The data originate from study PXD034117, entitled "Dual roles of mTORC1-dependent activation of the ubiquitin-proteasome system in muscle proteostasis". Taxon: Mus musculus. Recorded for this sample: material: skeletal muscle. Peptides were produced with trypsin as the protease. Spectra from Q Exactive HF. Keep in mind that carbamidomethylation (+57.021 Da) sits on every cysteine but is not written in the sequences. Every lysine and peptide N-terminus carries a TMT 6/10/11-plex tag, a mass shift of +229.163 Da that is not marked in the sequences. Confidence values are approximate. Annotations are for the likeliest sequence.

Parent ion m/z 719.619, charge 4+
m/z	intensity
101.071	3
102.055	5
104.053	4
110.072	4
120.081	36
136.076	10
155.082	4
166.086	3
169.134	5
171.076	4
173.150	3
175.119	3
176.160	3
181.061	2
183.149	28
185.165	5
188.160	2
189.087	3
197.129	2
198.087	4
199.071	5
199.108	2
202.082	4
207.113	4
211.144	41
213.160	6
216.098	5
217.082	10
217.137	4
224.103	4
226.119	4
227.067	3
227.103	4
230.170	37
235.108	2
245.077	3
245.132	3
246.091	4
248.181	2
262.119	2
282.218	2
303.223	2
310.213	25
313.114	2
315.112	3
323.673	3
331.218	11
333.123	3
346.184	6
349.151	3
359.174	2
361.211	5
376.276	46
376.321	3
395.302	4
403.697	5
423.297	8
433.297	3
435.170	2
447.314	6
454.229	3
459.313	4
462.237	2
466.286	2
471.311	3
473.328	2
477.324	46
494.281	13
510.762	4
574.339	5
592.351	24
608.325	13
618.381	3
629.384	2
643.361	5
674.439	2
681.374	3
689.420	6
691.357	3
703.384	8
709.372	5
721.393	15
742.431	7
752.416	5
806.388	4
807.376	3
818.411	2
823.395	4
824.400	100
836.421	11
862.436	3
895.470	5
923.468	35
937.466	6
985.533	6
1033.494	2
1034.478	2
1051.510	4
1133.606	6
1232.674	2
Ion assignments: [(376.276, "y1"), (477.324, "y2"), (592.351, "y3"), (721.393, "y4"), (836.421, "y5"), (937.466, "y6"), (1051.510, "y7"), (331.218, "b1"), (494.281, "b2"), (608.325, "b3"), (709.372, "b4"), (824.400, "b5"), (923.468, "b6"), (1133.606, "b8"), (1232.674, "b9"), (459.313, "y2-H2O"), (574.339, "y3-H2O"), (703.384, "y4-H2O"), (818.411, "y5-H2O"), (1033.494, "y7-H2O"), (1034.478, "y7-NH3"), (691.357, "b4-H2O"), (806.388, "b5-H2O"), (807.376, "b5-NH3"), (303.223, "a1"), (466.286, "a2"), (681.374, "a4"), (895.470, "a6"), (169.134, "internal-VP-CO"), (183.149, "internal-PL-CO"), (185.165, "internal-LV-CO"), (189.087, "internal-TD-CO"), (197.129, "internal-VP"), (198.087, "internal-NT-H2O"), (199.071, "internal-TD-H2O"), (202.082, "internal-NS"), (207.113, "internal-SF-CO"), (211.144, "internal-PL"), (213.160, "internal-LV"), (216.098, "internal-NT"), (217.082, "internal-TD"), (217.137, "internal-LM-CO"), (227.067, "internal-DE-H2O"), (235.108, "internal-SF"), (245.077, "internal-DE"), (245.132, "internal-LM"), (246.091, "internal-MN"), (262.119, "internal-FN"), (310.213, "internal-VPL"), (315.112, "internal-MNS-H2O"), (333.123, "internal-MNS"), (349.151, "internal-NSF"), (359.174, "internal-LMN"), (423.297, "internal-PLVL"), (102.055, "imm. E"), (104.053, "imm. M"), (120.081, "imm. F"), (136.076, "imm. Y"), (230.170, "cleaved tag")]
Assignment: TYNTDVPLVLMNSFNTDEDTK, 0.99
Intensity explained: 82%; Taxon: Mus musculus; Observed mass: 2874.447 Da; Residues the ladder does not order: P7-L8, L10-F14